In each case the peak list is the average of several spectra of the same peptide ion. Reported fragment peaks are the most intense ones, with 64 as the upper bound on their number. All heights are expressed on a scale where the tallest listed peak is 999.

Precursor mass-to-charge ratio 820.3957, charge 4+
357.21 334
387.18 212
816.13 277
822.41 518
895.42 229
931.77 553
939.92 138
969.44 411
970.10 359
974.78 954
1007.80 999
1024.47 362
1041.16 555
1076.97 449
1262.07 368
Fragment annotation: 895.42 (y7), 1024.47 (y8), 1076.97 (y17^2), 931.77 (y23^3), 974.78 (y24^3), 1007.80 (y25^3), 357.21 (b4), 816.13 (precursor-NH3^4), 387.18 (VEGT internal)
Candidate peptides:
#1 GTVVEGTIQQLFEGHHMNYIEC(cam)INVDFK - 60%

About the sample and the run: The sample is from Zea mays. The method of fragmentation was CID.